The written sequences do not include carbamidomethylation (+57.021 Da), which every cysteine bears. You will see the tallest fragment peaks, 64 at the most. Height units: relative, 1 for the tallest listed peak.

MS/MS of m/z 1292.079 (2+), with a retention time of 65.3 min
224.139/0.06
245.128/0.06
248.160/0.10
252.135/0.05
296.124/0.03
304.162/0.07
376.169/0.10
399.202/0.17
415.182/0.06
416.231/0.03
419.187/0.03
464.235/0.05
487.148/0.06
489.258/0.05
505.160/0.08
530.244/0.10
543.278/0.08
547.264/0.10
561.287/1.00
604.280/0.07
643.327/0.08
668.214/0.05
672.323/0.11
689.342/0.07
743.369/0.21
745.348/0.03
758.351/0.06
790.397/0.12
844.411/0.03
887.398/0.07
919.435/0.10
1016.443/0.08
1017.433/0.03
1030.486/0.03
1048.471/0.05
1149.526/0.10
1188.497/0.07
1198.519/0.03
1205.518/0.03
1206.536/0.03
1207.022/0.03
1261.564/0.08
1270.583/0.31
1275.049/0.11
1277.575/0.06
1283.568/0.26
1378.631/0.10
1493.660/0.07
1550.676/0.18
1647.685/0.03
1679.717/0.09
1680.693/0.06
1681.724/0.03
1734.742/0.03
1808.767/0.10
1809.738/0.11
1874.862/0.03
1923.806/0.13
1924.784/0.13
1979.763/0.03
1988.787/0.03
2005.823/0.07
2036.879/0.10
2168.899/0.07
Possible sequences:
- (carb)-KPFMLDEEGDTQTEETQPSETK (very high, 99%)
PTMs: carbamylation on the N-terminus
Chemical formula: C107H167N27O45S
Calculated monoisotopic mass: 2582.1330 Da
Intensity explained: 70%
Bonds covered: 18 of 21
Protein: Eukaryotic translation initiation factor 2 subunit 2 (EIF2S2, P20042)
Precursor neutral mass: 2582.143 Da
Residues whose order the peaks leave open: P2-F3, S19-E20, T21-K22
Explained peaks: 245.128 (internal PF) | 248.160 (y2) | 252.135 (b2-17) | 376.169 (internal PFM) | 399.202 (b3-17) | 415.182 (internal PSET) | 416.231 (b3) | 464.235 (y4) | 530.244 (b4-17) | 543.278 (y5-18) | 547.264 (b4) | 561.287 (y5) | 604.280 (internal PFMLD) | 643.327 (b5-17) | 672.323 (y6-17) | 689.342 (y6) | 758.351 (b6-17) | 790.397 (y7) | 887.398 (b7-17) | 919.435 (y8) | 1016.443 (b8-17) | 1030.486 (y9-18) | 1048.471 (y9) | 1149.526 (y10) | 1188.497 (b10-17) | 1205.518 (b10) | 1206.536 (y21^2) | 1277.575 (y11) | 1283.568 (parent-17^2) | 1378.631 (y12) | 1493.660 (y13) | 1550.676 (y14) | 1647.685 (b14-17) | 1679.717 (y15) | 1808.767 (y16) | 1923.806 (y17) | 2005.823 (b17-17) | 2036.879 (y18)

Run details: The biological source of the sample is Homo sapiens. Allele-specific transcription factor binding at colorectal cancer risk SNPs was mapped by DNA pulldown of nuclear extracts from colorectal cancer cell lines with reference or alternate allele oligonucleotides, followed by quantitative proteomics. The design compares the two alleles of each SNP, with rs1800734 studied in most depth across three cell lines. Recorded for this sample: strain: LoVo. Enzymatic digestion was performed using trypsin. Fragmented by HCD.